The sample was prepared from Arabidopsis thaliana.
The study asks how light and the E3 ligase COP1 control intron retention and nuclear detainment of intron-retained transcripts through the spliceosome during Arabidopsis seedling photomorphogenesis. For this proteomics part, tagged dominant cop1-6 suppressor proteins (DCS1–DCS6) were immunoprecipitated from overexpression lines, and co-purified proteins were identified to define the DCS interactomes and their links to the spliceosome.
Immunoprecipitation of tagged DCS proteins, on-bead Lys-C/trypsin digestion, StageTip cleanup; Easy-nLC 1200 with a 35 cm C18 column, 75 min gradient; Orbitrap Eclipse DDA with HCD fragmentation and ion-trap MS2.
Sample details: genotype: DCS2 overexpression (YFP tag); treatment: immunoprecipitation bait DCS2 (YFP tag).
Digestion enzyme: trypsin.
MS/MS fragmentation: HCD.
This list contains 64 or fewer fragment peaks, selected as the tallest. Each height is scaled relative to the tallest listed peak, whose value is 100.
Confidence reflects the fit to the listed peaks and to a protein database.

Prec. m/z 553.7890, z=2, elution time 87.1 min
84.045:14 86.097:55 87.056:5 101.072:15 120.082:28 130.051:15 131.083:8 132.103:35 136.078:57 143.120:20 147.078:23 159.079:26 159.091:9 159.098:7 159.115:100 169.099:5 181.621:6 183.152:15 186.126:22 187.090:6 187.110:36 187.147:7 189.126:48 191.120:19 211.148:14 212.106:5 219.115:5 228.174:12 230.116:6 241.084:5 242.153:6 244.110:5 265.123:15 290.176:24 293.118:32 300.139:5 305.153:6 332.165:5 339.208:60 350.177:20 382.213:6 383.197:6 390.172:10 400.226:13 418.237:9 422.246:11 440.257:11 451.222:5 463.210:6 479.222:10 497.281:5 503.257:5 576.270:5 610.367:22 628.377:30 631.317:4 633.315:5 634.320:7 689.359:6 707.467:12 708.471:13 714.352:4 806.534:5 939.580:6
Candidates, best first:
#1 SVYEPLQTGL	99%
Elemental formula: C50H79N11O17 | Mass error: -1.9 ppm | Matched intensity: 72% | Bonds covered: 8 of 9 | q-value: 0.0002 | Protein's organism: Arabidopsis thaliana | Observed mass: 1105.563 Da | Peptide ends: one end was not made by the enzyme
Interpreted peaks:
84.045,immonium E-H2O
86.097,immonium L/I
101.072,immonium Q
131.083,TG-CO internal
132.103,y1
136.078,immonium Y
159.079,TG internal
159.115,a2
169.099,b2-H2O
183.152,PL-CO internal
187.110,b2
189.126,y2
211.148,PL internal
212.106,QT-H2O internal
230.116,QT internal
242.153,LQ internal
265.123,YE-CO internal
290.176,y3
293.118,YE internal
332.165,b3-H2O
339.208,PLQ internal
350.177,b3
390.172,YEP internal
400.226,y4-H2O
418.237,y4
440.257,PLQT internal
451.222,a4
479.222,b4
497.281,PLQTG internal
503.257,YEPL internal
576.270,b5
610.367,y6-H2O
628.377,y6
689.359,b6